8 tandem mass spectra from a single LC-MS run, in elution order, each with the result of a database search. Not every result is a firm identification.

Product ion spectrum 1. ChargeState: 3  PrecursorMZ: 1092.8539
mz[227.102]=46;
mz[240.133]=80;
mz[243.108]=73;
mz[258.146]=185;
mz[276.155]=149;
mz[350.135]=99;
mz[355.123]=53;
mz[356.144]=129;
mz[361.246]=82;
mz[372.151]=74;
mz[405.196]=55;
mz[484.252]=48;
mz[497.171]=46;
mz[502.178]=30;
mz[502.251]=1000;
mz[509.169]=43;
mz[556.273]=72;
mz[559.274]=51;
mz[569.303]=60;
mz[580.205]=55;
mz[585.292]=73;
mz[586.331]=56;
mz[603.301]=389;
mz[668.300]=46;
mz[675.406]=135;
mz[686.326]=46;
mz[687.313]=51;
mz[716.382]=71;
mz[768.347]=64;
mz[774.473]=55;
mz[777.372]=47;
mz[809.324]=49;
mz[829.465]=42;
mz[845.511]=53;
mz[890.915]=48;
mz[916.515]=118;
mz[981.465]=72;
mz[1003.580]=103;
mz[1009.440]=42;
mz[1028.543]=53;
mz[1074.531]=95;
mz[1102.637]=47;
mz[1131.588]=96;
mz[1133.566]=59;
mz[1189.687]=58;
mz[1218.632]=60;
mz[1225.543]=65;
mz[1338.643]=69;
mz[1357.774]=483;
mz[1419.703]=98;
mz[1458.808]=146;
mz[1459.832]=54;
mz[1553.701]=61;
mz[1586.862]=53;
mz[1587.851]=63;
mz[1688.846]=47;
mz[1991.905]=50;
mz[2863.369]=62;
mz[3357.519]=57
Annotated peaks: 276.16 = y2 +EK | 405.20 = y3 +E | 502.25 = y4 +P | 603.30 = y5 +T | 716.38 = y6 +L | 829.47 = y7 +L | 916.52 = y8 +S | 1131.59 = y10 +SQ | 1218.63 = y11 +S | 1419.70 = y13 +SN | 556.27 = b5 | 687.31 = b6 +M | 1225.54 = b11 | 1338.64 = b12 +L | 1553.70 = b14 +NT | 777.37 = b14++ | 258.15 = y2-H2O | 585.29 = y5-H2O | 768.35 = b14-H2O++ | 227.10 = internal-PE | 243.11 = internal-QN | 356.14 = internal-PEE | 372.15 = internal-QNE
Candidate: AIQNEMVGHMNLNTSSQSNSSQSLLTPEEK at M+2, very high, 98%
Formula: C133H220N40O52S2
Protein's organism: Caenorhabditis elegans
Observed mass: 3275.540 Da (M+2 peak)
Residues the ladder does not order: A1-E5, V7-N11, N13-T14, S15-Q17, S18-N19, S21-Q22, E29-K30

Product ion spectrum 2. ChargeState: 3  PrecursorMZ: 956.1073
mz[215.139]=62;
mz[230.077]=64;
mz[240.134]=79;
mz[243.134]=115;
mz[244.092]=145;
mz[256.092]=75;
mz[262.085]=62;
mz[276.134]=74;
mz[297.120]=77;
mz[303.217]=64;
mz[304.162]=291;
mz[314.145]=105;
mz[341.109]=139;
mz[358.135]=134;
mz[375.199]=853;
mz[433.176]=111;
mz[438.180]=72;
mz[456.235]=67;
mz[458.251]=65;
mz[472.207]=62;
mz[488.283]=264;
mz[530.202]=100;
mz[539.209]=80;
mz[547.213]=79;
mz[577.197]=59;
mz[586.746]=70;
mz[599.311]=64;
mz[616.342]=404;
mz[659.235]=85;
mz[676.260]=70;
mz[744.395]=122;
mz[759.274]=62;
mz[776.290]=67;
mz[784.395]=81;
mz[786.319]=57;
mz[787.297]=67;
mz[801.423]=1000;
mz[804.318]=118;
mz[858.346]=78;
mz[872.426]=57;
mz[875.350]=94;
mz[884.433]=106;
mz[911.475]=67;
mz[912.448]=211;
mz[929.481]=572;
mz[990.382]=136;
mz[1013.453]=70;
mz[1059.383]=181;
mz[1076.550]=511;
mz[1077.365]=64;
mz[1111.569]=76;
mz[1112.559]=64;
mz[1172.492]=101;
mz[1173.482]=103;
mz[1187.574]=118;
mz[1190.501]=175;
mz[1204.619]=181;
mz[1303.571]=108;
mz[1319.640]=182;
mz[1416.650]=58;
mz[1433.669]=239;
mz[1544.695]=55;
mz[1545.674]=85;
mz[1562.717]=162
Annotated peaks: 304.16 = y2 +ER | 375.20 = y3 +A | 488.28 = y4 +I | 616.34 = y5 +Q | 744.40 = y6 +Q | 801.42 = y7 +G | 929.48 = y8 +Q | 1076.55 = y9 +F | 1204.62 = y10 +Q | 1319.64 = y11 +D | 1433.67 = y12 +N | 1562.72 = y13 +E | 433.18 = b4 | 547.21 = b5 +N | 676.26 = b6 +E | 804.32 = b7 +Q | 875.35 = b8 +A | 990.38 = b9 +D | 1190.50 = b11 +SL | 1303.57 = b12 +L | 599.31 = y5-NH3 | 784.40 = y7-NH3 | 911.48 = y8-H2O | 912.45 = y8-NH3 | 456.24 = y8-H2O++ | 1187.57 = y10-NH3 | 1416.65 = y12-NH3 | 1544.70 = y13-H2O | 659.24 = b6-NH3 | 786.32 = b7-H2O | 787.30 = b7-NH3 | 1172.49 = b11-H2O | 1173.48 = b11-NH3 | 215.14 = internal-LE-CO | 230.08 = internal-ND | 243.13 = internal-LE | 244.09 = internal-NE | 262.09 = internal-M[Oxidation]N | 276.13 = internal-QF | 314.15 = internal-QGQ | 358.14 = internal-NDQ | 472.21 = internal-LEND
Candidate: VGEM[Oxidation]NEQADSLLENDQFQGQQIAER at M+1, very high, 99%
Formula: C117H185N35O47S
Protein's organism: Caenorhabditis elegans
Observed mass: 2865.300 Da (M+1 peak)
Residues the ladder does not order: V1-M4, S10-L11, E24-R25

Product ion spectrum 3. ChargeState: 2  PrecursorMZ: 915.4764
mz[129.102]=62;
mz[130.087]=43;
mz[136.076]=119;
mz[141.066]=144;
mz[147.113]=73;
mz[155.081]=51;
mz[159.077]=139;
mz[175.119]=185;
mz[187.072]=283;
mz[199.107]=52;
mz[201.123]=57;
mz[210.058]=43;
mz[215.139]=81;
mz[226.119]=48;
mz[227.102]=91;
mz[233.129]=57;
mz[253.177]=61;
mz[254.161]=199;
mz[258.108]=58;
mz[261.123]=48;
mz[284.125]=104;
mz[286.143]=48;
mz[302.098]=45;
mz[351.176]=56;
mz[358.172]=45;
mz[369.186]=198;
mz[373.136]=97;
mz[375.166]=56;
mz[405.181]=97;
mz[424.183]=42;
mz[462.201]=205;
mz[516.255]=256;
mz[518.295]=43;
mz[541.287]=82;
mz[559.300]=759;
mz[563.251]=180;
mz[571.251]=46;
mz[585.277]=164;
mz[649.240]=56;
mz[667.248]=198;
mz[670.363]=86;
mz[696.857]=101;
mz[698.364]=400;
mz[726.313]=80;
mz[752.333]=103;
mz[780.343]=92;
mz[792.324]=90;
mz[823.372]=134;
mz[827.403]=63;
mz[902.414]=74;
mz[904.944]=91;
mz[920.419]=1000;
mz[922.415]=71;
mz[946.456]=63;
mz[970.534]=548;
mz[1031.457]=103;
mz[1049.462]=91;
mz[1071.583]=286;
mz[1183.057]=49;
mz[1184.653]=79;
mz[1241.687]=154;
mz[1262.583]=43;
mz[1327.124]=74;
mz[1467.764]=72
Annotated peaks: 175.12 = y1 +R | 518.30 = y4 +ETL | 970.53 = y8 | 1071.58 = y9 +T | 1241.69 = y11 +GL | 571.25 = b6-H2O
Candidate: FGTGPEGLTPQQVETLR, high, 90%
Formula: C80H128N22O27
Protein's organism: Caenorhabditis elegans
Observed mass: 1828.938 Da
Specificity: one end was not made by the enzyme
Residues the ladder does not order: F1-E6, G7-L8, P10-V13, E14-L16

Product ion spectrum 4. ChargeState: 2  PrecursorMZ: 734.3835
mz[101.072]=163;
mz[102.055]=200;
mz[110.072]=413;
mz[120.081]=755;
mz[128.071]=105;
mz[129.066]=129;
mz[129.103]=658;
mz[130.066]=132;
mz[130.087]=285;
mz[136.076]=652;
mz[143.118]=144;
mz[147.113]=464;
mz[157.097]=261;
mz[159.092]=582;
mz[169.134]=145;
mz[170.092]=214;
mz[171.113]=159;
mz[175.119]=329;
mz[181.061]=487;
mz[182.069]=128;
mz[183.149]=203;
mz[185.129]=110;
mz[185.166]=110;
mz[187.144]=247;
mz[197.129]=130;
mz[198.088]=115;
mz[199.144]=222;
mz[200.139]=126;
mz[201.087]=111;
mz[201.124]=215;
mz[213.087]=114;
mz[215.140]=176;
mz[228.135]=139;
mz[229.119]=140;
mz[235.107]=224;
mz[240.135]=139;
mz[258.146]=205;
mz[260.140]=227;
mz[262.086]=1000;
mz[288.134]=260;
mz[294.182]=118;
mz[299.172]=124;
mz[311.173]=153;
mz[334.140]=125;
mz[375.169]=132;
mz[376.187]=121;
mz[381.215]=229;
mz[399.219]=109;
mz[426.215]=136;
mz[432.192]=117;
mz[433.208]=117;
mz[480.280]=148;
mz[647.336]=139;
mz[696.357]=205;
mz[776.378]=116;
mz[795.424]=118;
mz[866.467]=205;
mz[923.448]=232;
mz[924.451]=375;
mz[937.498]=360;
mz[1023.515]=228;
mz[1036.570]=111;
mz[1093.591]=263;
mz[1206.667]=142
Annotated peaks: 147.11 = y1 +K | 294.18 = y2 +F | 381.22 = y3 +S | 480.28 = y4 +V | 696.36 = y6 +TD | 795.42 = y7 +V | 866.47 = y8 +A | 937.50 = y9 +A | 1036.57 = y10 +V | 1093.59 = y11 +G | 1206.67 = y12 +L | 262.09 = b2 +NM[Oxidation] | 375.17 = b3 +L | 432.19 = b4 +G | 129.10 = y1-H2O | 130.09 = y1-NH3 | 198.09 = b2-CH4SO | 311.17 = b3-CH4SO | 228.14 = internal-GVA | 299.17 = internal-GVAA | 120.08 = imm F
Candidate: NM[Oxidation]LGVAAVTDVSFK, very high, 99%
Formula: C64H106N16O21S
Protein's organism: Caenorhabditis elegans
Observed mass: 1466.752 Da
Specificity: one end was not made by the enzyme
Residues the ladder does not order: N1-M2, T9-D10

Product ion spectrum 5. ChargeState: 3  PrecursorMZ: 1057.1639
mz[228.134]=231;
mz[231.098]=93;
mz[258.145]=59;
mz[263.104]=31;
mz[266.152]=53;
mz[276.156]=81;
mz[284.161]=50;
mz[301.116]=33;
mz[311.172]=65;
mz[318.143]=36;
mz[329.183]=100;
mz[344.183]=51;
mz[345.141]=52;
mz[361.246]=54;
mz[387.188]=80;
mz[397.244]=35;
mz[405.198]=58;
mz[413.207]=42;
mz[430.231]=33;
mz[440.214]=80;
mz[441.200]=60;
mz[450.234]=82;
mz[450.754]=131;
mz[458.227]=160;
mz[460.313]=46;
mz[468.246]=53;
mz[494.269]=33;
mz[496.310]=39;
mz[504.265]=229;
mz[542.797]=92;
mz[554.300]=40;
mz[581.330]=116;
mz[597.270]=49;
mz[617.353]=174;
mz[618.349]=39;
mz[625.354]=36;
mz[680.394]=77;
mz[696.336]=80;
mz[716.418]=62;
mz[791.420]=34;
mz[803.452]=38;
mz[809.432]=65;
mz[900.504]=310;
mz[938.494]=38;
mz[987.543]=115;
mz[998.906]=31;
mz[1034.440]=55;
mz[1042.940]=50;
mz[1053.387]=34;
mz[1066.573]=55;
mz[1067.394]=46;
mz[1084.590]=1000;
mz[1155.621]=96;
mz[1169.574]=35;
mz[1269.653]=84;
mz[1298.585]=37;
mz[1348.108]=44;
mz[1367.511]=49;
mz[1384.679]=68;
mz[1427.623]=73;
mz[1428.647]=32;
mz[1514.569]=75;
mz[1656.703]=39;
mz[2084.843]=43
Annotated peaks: 276.16 = y2 +EK | 405.20 = y3 +E | 504.27 = y4 +V | 617.35 = y5 +I | 716.42 = y6 +V | 803.45 = y7 +S | 900.50 = y8 +P | 450.75 = y8++ | 987.54 = y9 +S | 494.27 = y9++ | 1084.59 = y10 +P | 542.80 = y10++ | 1155.62 = y11 +A | 1269.65 = y12 +N | 1384.68 = y13 +D | 228.13 = b2 +LN | 329.18 = b3 +T | 458.23 = b4 +E | 1169.57 = b10 | 1298.59 = b11 +E | 1427.62 = b12 +E | 2084.84 = b18 | 1042.94 = b18++ | 258.15 = y2-H2O | 387.19 = y3-H2O | 1066.57 = y10-H2O | 311.17 = b3-H2O | 440.21 = b4-H2O | 441.20 = b4-NH3 | 998.91 = b17-NH3++ | 1034.44 = b18-NH3++ | 430.23 = a4 | 231.10 = internal-TE | 263.10 = internal-FD | 266.15 = internal-PSV-H2O | 284.16 = internal-PSV | 301.12 = internal-DNA | 344.18 = internal-TEL | 345.14 = internal-NTE | 397.24 = internal-PSVI | 468.25 = internal-PSPSV | 496.31 = internal-PSVIV | 581.33 = internal-PSPSVI | 625.35 = internal-PSVIVE
Candidate: LNTELFDAQHEENNEDNAPSPSVIVEEK at M+1, very high, 99%
Formula: C134H206N36O53
Protein's organism: Caenorhabditis elegans
Observed mass: 3168.470 Da (M+1 peak)
Residues the ladder does not order: L1-N2, L5-H10, N13-E15, E27-K28

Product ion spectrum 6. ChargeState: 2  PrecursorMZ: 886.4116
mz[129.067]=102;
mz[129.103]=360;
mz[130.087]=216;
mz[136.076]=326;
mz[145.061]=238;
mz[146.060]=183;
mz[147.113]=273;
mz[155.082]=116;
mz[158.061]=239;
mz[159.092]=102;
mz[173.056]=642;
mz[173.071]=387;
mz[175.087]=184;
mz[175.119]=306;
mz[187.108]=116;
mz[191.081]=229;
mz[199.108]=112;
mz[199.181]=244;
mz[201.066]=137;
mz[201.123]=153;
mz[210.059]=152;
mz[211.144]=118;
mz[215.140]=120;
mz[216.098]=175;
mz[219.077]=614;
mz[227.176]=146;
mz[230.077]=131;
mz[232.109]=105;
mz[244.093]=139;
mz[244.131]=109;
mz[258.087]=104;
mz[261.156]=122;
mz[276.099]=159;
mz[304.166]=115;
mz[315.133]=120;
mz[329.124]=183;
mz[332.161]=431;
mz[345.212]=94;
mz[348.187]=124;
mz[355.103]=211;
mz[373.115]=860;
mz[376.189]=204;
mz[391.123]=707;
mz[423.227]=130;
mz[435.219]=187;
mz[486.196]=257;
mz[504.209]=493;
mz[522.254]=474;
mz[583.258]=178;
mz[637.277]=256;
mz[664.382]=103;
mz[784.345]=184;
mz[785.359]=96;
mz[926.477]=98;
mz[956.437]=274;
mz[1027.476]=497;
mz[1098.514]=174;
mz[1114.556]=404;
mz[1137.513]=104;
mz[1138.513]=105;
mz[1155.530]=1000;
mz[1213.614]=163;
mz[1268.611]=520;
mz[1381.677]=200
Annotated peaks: 147.11 = y1 +K | 261.16 = y2 +N | 348.19 = y3 +S | 435.22 = y4 +S | 522.25 = y5 +S | 637.28 = y6 +D | 784.35 = y7 +F | 956.44 = y9 +AT | 1027.48 = y10 +A | 1098.51 = y11 +A | 1155.53 = y12 +G | 1268.61 = y13 +I | 1381.68 = y14 +L | 173.06 = b2 +DG | 391.12 = b3 +W[Dioxidation] | 504.21 = b4 +L | 129.10 = y1-H2O | 130.09 = y1-NH3 | 244.13 = y2-NH3 | 1137.51 = y12-H2O | 1138.51 = y12-NH3 | 373.12 = b3-H2O | 486.20 = b4-H2O | 145.06 = a2 | 129.07 = internal-GA | 199.18 = internal-LI-CO | 227.18 = internal-LI | 276.10 = internal-GW[Dioxidation] | 304.17 = internal-W[Dioxidation]L-CO | 332.16 = internal-W[Dioxidation]L | 159.09 = imm W
Candidate: DGW[Dioxidation]LIGAAATFDSSSNK, high, 90%
Formula: C76H114N20O29
Protein's organism: Caenorhabditis elegans
Observed mass: 1770.809 Da
Residues the ladder does not order: D1-G2, A9-T10

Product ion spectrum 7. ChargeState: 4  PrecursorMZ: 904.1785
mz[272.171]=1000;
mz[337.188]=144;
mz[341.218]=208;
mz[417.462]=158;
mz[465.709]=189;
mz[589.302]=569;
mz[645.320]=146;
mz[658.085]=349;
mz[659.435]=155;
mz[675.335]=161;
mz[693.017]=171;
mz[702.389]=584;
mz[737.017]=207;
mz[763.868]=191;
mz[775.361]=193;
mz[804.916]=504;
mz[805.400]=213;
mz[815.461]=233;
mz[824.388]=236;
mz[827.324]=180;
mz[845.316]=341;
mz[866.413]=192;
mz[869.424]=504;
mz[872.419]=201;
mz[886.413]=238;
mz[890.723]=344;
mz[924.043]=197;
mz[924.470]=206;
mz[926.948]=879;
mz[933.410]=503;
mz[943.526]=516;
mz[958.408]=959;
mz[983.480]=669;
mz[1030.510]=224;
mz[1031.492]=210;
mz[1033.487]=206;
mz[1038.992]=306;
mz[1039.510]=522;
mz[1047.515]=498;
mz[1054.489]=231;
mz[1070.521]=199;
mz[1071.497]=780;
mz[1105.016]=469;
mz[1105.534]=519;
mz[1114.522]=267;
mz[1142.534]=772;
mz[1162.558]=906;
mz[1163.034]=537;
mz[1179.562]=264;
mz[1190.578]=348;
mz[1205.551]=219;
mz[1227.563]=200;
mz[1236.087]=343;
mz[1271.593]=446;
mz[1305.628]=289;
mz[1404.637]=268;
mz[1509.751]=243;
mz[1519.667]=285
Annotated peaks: 589.30 = y5 | 702.39 = y6 +I | 815.46 = y7 +L | 943.53 = y8 +Q | 804.92 = y13++ | 869.42 = y14++ +E | 926.95 = y15++ +D | 983.48 = y16++ +L | 1047.52 = y17++ +Q | 1105.02 = y18++ +D | 737.02 = y18+++ | 1162.56 = y19++ +D | 775.36 = y19+++ | 1236.09 = y20++ +F | 824.39 = y20+++ | 1271.59 = y21++ +A | 845.32 = b7 | 958.41 = b8 +L | 1071.50 = b9 +L | 1142.53 = b10 +A | 1404.64 = b12 +FD | 1519.67 = b13 +D | 890.72 = b22+++ | 933.41 = b23+++ +Q | 1038.99 = y17-NH3++ | 1227.56 = y20-NH3++ | 827.32 = b7-H2O | 1054.49 = b9-NH3
Candidate: EEADRDELLAFDDQLDEHRQEDQLIANTQR at M+1, very high, 99%
Formula: C149H234N46O59
Protein's organism: Caenorhabditis elegans
Observed mass: 3612.685 Da (M+1 peak)
Residues the ladder does not order: E1-E7, H18-D22, A26-R30

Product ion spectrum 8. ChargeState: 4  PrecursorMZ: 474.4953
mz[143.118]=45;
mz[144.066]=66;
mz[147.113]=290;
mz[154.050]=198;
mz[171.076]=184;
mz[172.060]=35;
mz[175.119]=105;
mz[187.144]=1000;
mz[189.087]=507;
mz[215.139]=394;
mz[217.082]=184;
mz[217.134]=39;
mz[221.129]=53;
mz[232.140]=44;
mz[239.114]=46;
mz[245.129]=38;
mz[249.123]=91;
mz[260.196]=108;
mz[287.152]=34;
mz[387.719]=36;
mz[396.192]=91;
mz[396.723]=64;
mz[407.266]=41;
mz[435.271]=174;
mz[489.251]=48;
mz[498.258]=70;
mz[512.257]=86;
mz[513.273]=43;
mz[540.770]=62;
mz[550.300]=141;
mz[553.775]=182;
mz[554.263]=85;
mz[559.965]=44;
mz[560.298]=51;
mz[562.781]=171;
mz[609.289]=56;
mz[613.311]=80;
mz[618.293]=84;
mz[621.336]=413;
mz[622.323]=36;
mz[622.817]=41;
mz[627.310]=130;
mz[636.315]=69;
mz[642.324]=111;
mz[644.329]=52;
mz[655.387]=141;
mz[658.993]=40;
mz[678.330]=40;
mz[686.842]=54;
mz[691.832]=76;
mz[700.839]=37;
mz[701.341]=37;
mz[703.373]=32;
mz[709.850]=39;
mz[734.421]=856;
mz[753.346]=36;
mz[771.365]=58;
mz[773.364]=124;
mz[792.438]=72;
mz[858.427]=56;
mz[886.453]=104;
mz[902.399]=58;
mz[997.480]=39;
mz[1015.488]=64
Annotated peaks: 147.11 = y1 +K | 260.20 = y2 +L | 407.27 = y3 +F | 655.39 = y5 +TF | 792.44 = y6 +H | 396.72 = y6++ | 559.97 = y13+++ | 217.08 = b2 +SE | 387.72 = y6-H2O++ | 189.09 = a2 | 560.30 = y13+++ isotope
Candidate: SEEQRLDMLHTFFLK at M+1, moderate, 75%; alternatively another sequence or form, very low, 25%
Observed mass: 1893.952 Da (M+1 peak)

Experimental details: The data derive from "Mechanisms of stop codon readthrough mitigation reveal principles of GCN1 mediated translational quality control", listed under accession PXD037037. The study covers Caenorhabditis elegans and Homo sapiens. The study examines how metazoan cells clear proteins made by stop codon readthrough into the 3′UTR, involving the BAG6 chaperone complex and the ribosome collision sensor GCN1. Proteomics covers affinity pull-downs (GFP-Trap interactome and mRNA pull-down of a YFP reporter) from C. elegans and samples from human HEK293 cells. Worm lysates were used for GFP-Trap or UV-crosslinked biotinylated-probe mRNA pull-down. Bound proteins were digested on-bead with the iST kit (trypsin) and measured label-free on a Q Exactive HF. The peptides come from proteins digested with trypsin. Acquisition details: instrument Q Exactive HF, fragmentation HCD.